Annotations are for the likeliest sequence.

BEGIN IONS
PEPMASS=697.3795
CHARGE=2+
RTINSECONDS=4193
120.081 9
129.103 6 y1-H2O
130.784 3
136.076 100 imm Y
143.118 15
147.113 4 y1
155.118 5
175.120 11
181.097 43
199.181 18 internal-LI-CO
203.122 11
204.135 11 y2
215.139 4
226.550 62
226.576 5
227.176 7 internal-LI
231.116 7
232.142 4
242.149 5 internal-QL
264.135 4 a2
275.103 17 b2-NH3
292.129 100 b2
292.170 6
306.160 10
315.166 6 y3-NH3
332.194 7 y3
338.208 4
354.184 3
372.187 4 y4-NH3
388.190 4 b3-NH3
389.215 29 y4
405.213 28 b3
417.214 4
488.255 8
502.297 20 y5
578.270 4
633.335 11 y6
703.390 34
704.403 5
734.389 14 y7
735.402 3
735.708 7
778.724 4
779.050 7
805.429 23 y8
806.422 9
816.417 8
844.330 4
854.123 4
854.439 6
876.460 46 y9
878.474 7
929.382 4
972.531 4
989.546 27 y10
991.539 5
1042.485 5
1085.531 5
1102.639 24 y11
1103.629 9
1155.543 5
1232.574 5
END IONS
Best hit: YQLIAATMLGQGK (prob. 99%)
Modifications: none | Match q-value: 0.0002 | Order not fixed by the main ion series: Y1-Q2

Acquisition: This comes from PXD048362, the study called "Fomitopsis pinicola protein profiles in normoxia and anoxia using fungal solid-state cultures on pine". The sample analysed here came from Fomitopsis pinicola. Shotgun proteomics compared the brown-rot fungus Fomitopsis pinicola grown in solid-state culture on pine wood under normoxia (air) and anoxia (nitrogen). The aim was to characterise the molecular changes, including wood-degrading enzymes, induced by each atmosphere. Cleavage enzyme: trypsin. Which instrument? Orbitrap Exploris 480.